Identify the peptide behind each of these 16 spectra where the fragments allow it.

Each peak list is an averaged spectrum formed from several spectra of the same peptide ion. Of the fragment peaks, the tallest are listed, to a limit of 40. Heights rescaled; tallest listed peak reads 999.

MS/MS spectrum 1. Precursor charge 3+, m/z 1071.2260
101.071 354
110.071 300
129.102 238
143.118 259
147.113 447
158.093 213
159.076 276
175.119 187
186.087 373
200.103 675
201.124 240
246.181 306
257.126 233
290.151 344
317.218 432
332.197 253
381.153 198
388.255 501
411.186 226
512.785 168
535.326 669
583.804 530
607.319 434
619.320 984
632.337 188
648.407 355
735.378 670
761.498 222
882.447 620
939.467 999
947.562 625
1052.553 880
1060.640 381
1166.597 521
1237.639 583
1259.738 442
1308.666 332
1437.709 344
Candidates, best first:
- VAALHDQFGINAAESAQ(deam)EVAQIADIIFAAVK - 95%
Calculated monoisotopic mass: 3210.6561 Da
Backbone bonds with an ion: 19 of 30
Species: Escherichia coli
Fragment annotation:
  101.071 imm Q
  110.071 imm H
  129.102 y1-H2O
  143.118 a2
  147.113 y1
  158.093 int NA-CO
  159.076 int SA
  186.087 int NA
  200.103 int AQ
  246.181 y2
  257.126 int NAA
  290.151 int FAA
  317.218 y3
  332.197 int IFA
  381.153 int HDQ
  388.255 y4
  535.326 y5
  583.804 b11(2+)
  607.319 b6
  619.320 b12(2+)
  648.407 y6
  735.378 b7
  761.498 y7
  882.447 b8
  939.467 b9
  947.562 y9
  1052.553 b10
  1060.640 y10
  1166.597 b11
  1237.639 b12
  1259.738 y12
  1308.666 b13
  1437.709 b14

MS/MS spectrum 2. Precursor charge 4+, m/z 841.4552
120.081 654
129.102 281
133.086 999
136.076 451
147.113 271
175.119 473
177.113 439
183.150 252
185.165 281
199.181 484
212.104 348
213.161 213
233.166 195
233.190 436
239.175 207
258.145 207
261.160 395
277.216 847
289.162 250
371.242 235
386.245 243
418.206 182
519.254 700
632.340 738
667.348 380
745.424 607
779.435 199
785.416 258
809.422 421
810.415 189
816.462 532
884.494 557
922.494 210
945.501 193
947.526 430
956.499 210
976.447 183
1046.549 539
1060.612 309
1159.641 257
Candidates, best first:
- VGTLPSHLAALMQTNIN(deam)VQTLLTEAILTENR - 45%
- VGTLPSHLAALMQTN(deam)INVQTLLTEAILTENR - 45%
Positional isomers that this scan does not fully resolve.
Species: Escherichia coli
Fragment annotation, assuming the first:
  129.102 a2
  175.119 y1
  258.145 b3
  289.162 y2
  418.206 y3
  519.254 y4
  632.340 y5
  745.424 y6
  816.462 y7
  922.494 b18-H2O(2+)
  945.501 y8
  947.526 b10
  1046.549 y9
  1060.612 b11
  1159.641 y10

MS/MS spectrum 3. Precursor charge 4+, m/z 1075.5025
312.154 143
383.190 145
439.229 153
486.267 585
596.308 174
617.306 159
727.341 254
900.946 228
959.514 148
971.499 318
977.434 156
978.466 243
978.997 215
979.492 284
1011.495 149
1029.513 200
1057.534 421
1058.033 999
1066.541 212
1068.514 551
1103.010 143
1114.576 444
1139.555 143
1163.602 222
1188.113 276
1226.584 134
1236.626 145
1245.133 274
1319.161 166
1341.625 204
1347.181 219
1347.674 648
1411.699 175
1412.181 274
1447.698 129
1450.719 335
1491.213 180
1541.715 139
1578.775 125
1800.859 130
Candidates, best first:
- VILTGDHITDSTSSQDEYN(deam)QPQVN(deam)ISLDSAGGNIMSNFTK - 55%
Fragment annotation:
  596.308 y5
  727.341 y6
  1011.495 y9
  1068.514 y10
  1103.010 y21-NH3(2+)
  1139.555 y11
  1226.584 y12
  1341.625 y13
  1541.715 y15

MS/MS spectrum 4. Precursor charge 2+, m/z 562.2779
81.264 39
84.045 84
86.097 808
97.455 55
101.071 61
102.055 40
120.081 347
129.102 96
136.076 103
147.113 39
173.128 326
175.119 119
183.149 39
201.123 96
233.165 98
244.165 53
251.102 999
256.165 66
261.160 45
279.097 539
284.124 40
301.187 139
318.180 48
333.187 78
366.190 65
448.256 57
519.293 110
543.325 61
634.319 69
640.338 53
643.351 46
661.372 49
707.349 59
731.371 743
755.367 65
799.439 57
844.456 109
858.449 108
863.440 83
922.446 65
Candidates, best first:
- TVN(deam)M(ox)MELIR - 85%
Calculated monoisotopic mass: 1122.5413 Da
Backbone bonds with an ion: 3 of 8
Species: Escherichia coli
Fragment annotation:
  84.045 imm E-H2O
  86.097 imm L/I
  102.055 imm E
  173.128 a2
  175.119 y1
  201.123 b2
  643.351 y5-H2O
  661.372 y5

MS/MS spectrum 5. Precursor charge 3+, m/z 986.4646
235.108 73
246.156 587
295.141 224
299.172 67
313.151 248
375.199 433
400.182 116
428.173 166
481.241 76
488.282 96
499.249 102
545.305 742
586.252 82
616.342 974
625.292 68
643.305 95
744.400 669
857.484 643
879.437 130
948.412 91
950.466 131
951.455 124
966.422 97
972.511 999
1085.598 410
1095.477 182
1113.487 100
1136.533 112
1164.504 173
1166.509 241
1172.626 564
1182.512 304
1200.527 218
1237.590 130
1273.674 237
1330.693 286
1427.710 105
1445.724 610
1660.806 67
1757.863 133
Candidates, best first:
- VGTSTAGSGM(ox)TFSPSQN(deam)GTSLDLQAGLEAR - 99%
Calculated monoisotopic mass: 2956.3720 Da
Backbone bonds with an ion: 17 of 29
Species: Escherichia coli
Fragment annotation:
  235.108 int FS
  246.156 y2
  295.141 int PSQ-H2O
  313.151 int PSQ
  375.199 y3
  400.182 int SPSQ
  428.173 int PSQN(deam)
  488.282 y4
  499.249 b6-H2O
  545.305 y5
  586.252 int PSQN(deam)GT
  616.342 y6
  643.305 b8-H2O
  744.400 y7
  857.484 y8
  879.437 y17(2+)
  948.412 b11-H2O
  966.422 b11
  972.511 y9
  1085.598 y10
  1095.477 b12-H2O
  1113.487 b12
  1136.533 b13-CH4SO
  1172.626 y11
  1182.512 b13-H2O
  1200.527 b13
  1273.674 y12
  1330.693 y13
  1427.710 y14-H2O
  1445.724 y14
  1660.806 y16
  1757.863 y17

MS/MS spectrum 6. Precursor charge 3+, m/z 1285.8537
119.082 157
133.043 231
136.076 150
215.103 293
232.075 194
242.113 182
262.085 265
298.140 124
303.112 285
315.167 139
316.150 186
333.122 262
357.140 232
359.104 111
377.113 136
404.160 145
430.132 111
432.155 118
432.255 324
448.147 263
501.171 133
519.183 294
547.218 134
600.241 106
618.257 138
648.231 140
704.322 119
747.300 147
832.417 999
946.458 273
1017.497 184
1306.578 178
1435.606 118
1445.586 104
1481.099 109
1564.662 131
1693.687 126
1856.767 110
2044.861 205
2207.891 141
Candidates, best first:
- VDTC(cam)AAEFATDTAYMYSTYEEEC(cam)EAN(deam)PSTDREK - 60%
Fragment annotation:
  133.043 imm C(cam)
  136.076 imm Y
  215.103 b2
  298.140 b3-H2O
  303.112 int C(cam)AA
  316.150 b3
  333.122 int TC(cam)A
  359.104 int DTC(cam)-H2O
  377.113 int DTC(cam)
  404.160 int TC(cam)AA
  432.155 int C(cam)AAE
  432.255 y3
  448.147 int DTC(cam)A
  547.218 b5
  600.241 b6-H2O
  618.257 b6
  747.300 b7
  832.417 y7

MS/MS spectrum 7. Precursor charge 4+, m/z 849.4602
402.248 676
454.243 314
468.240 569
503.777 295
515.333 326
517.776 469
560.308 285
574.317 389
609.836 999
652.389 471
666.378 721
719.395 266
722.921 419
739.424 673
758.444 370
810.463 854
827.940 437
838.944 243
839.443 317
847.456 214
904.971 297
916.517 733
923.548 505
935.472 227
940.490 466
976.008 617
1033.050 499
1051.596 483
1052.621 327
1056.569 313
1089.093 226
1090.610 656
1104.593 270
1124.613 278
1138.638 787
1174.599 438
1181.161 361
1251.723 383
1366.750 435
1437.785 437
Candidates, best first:
- VKGN(deam)GVNQHVLAILAADQQADLSQLASHIGGLR - 80%
- VKGNGVN(deam)QHVLAILAADQQADLSQLASHIGGLR - 15%
Positional isomers that this scan does not fully resolve.
Species: Escherichia coli
Fragment annotation, assuming the first:
  402.248 y4
  468.240 b9(2+)
  515.333 y5
  517.776 b10(2+)
  574.317 b11(2+)
  609.836 b12(2+)
  652.389 y6
  666.378 b13(2+)
  719.395 y14(2+)
  722.921 b14(2+)
  739.424 y7
  758.444 b15(2+)
  810.463 y8
  838.944 y16-NH3(2+)
  839.443 y16-NH3(2+) iso1
  847.456 y16(2+)
  904.971 y17(2+)
  923.548 y9
  935.472 b9
  940.490 y18(2+)
  976.008 y19(2+)
  1051.596 y10
  1056.569 y31(3+)
  1089.093 y21(2+)
  1124.613 y22(2+)
  1138.638 y11
  1181.161 y23(2+)
  1251.723 y12
  1366.750 y13
  1437.785 y14

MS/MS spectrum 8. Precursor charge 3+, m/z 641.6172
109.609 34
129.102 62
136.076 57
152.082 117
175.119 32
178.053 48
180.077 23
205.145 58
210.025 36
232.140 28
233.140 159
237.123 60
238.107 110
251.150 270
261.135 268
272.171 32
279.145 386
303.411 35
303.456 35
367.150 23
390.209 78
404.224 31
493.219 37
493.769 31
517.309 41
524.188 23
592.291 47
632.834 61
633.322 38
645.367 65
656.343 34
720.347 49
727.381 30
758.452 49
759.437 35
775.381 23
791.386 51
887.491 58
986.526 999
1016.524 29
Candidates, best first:
- TYGYMN(deam)GSSAVAQVNM(ox)GR - 90%
Calculated monoisotopic mass: 1921.8298 Da
Backbone bonds with an ion: 6 of 17
Fragment annotation:
  136.076 imm Y
  175.119 y1
  232.140 y2
  237.123 a2
  493.219 y4
  592.291 y5
  656.343 y6-CH4SO
  720.347 y6
  727.381 y7-CH4SO
  791.386 y7

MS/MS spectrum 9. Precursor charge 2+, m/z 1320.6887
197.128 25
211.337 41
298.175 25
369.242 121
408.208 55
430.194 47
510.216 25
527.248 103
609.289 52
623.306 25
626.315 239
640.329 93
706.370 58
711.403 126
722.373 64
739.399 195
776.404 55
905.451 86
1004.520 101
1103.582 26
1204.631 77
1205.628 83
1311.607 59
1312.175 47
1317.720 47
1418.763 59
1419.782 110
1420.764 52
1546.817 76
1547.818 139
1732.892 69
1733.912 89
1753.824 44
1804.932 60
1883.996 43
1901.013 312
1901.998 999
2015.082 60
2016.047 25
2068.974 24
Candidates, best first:
- VPLSNDIPAWQ(deam)TLTVVEQQLTMR - 98%
Calculated monoisotopic mass: 2639.3629 Da
Backbone bonds with an ion: 13 of 22
Species: Escherichia coli
Fragment annotation:
  197.128 b2
  298.175 int PLS
  430.194 int LSND
  527.248 int PLSND
  609.289 b6-NH3
  626.315 b6
  640.329 int PLSNDI
  711.403 a7
  722.373 b7-NH3
  739.399 b7
  776.404 y6
  905.451 y7
  1004.520 y8
  1103.582 y9
  1204.631 y10
  1205.628 y10 iso1
  1312.175 precursor-NH3(2+)
  1317.720 y11
  1418.763 y12
  1547.818 y13
  1733.912 y14
  1804.932 y15
  1883.996 y16-H2O
  1901.998 y16
  2015.082 y17

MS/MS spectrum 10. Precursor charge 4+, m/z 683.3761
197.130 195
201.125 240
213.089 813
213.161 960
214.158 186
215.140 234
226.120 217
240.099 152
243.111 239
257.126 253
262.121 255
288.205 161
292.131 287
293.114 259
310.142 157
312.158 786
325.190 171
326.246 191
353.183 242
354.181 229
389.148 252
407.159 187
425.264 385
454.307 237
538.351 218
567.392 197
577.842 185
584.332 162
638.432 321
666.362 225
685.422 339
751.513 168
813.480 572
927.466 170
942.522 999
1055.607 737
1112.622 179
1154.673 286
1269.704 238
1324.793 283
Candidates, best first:
- VLLQLALTQTKDPQQIQQIFNQY - 90%
Calculated monoisotopic mass: 2729.4752 Da
Backbone bonds with an ion: 8 of 22
Species: Escherichia coli
Fragment annotation:
  213.161 b2
  292.131 y2-H2O
  293.114 y2-NH3
  310.142 y2
  326.246 b3
  354.181 int PQQ
  407.159 y3-NH3
  454.307 b4
  567.392 b5
  638.432 b6
  751.513 b7
  1324.793 b12

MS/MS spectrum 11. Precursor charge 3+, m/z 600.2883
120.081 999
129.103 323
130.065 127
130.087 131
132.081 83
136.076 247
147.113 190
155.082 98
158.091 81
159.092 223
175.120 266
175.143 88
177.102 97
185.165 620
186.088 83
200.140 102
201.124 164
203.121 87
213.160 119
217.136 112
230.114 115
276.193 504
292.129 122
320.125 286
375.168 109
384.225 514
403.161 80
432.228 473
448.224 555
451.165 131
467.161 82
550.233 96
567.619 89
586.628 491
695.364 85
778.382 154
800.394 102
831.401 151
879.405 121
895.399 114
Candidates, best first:
- VIN(deam)GFM(ox)IQGGGFEPGMK - 80%
- VIN(deam)GFMIQGGGFEPGM(ox)K - 10%
Positional isomers that this scan does not fully resolve.
Species: Escherichia coli
Fragment annotation, assuming the first:
  120.081 imm F
  129.103 y1-H2O
  130.087 y1-NH3
  147.113 y1
  185.165 a2
  213.160 b2
  320.125 int N(deam)GF
  432.228 y4
  467.161 int N(deam)GFM(ox)
  879.405 y9

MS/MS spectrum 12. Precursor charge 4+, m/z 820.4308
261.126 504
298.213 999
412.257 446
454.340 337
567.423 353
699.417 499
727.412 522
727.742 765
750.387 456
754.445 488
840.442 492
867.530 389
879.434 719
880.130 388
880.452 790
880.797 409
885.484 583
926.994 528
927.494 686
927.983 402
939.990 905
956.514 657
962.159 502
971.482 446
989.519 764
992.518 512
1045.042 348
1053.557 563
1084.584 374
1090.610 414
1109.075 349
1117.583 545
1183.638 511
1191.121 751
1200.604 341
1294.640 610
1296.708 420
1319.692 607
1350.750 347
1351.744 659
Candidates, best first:
- VTLWQGLADQSNLN(deam)GVDAVINLAGEPIADKR - 60%
Fragment annotation:
  699.417 y6
  885.484 y8
  926.994 y18(2+)
  927.494 y18(2+) iso1
  927.983 y18(2+) iso2
  956.514 y9
  1183.638 y11
  1296.708 y12

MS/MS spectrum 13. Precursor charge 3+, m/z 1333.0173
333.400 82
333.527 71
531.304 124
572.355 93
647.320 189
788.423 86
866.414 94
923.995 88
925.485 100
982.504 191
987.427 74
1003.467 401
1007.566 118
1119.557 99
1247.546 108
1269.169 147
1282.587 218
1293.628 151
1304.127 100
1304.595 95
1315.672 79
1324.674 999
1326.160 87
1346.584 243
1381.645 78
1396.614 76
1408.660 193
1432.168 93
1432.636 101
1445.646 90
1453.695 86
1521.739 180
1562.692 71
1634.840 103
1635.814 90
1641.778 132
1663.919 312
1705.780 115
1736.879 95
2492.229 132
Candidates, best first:
- VGAAVGAGAGN(deam)EERVDALVAAGVDVLLIDSSHGHSEGVLQR - 90%
Calculated monoisotopic mass: 3996.0301 Da
Backbone bonds with an ion: 10 of 40
Species: Escherichia coli
Fragment annotation:
  572.355 y5
  647.320 y12(2+)
  788.423 y7
  923.995 y17(2+)
  925.485 y8
  982.504 y9
  1119.557 y10
  1293.628 y12
  1408.660 y13
  1521.739 y14
  1634.840 y15

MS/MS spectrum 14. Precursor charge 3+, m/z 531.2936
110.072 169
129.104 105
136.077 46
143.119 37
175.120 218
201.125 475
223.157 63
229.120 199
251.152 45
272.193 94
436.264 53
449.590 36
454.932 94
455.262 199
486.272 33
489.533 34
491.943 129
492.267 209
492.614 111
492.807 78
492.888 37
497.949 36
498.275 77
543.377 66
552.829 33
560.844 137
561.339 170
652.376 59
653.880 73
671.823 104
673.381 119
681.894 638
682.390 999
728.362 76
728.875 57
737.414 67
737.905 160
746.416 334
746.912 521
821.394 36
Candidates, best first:
- VEGGQHLNVN(deam)VLRR - 85%
- VEGGQHLN(deam)VNVLRR - 15%
Positional isomers that this scan does not fully resolve.
Calculated monoisotopic mass: 1590.8590 Da
Backbone bonds with an ion: 8 of 13
Species: Escherichia coli
Fragment annotation, assuming the first:
  110.072 imm H
  175.120 y1
  201.125 a2
  223.157 int HL-CO
  229.120 b2
  251.152 int HL
  272.193 y4(2+)
  436.264 y7(2+)
  455.262 y12(3+)
  492.807 y8(2+)
  498.275 y13(3+)
  543.377 y4
  552.829 y9-NH3(2+)
  561.339 y9(2+)
  653.880 y11(2+)
  682.390 y12(2+)
  737.905 y13-H2O(2+)
  746.912 y13(2+)

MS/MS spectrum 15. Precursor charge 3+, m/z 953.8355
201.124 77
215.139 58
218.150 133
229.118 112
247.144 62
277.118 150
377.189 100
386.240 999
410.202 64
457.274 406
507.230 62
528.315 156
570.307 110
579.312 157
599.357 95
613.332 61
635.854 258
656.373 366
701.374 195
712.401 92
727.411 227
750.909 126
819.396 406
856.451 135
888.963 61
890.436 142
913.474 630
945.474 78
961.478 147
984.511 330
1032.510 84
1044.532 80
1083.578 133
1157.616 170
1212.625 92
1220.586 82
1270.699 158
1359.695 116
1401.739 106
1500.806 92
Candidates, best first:
- VNVGDKVSTGSLIMVFEVAGEAGAAAPAAK - 99%
Calculated monoisotopic mass: 2858.4848 Da
Backbone bonds with an ion: 19 of 29
Species: Escherichia coli
Fragment annotation:
  201.124 y2-NH3
  218.150 y2
  229.118 int EV
  247.144 int VF
  277.118 int FE
  386.240 y4
  457.274 y5
  507.230 int MVFE
  528.315 y6
  570.307 b12-H2O(2+)
  579.312 b12(2+)
  599.357 y7
  613.332 b6
  635.854 b13(2+)
  656.373 y8
  701.374 b14(2+)
  712.401 b7
  727.411 y9
  750.909 b15(2+)
  856.451 y10
  888.963 b17(2+)
  913.474 y11
  984.511 y12
  1044.532 b11
  1083.578 y13
  1157.616 b12
  1212.625 y14
  1270.699 b13
  1359.695 y15
  1401.739 b14
  1500.806 b15

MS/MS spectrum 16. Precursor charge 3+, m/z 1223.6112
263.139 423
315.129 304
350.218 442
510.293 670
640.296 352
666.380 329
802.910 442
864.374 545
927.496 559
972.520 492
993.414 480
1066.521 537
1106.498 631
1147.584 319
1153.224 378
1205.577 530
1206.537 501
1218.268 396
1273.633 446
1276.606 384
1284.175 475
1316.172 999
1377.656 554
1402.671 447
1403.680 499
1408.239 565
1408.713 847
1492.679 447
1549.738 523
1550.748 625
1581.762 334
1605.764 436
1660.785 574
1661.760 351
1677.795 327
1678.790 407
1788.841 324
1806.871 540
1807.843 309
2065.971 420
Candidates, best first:
- VLHSAWLN(deam)SHYQTGLKNLLDTAVLEGTDEESAR - 60%
- VLHSAWLNSHYQTGLKN(deam)LLDTAVLEGTDEESAR - 30%
Positional isomers that this scan does not fully resolve.
Species: Escherichia coli
Fragment annotation, assuming the first:
  350.218 b3
  864.374 y8
  993.414 y9
  1106.498 y10
  1205.577 y11
  1276.606 y12
  1377.656 y13
  1492.679 y14
  1605.764 y15

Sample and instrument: The sample was prepared from Escherichia coli. Note that fragmentation was by HCD.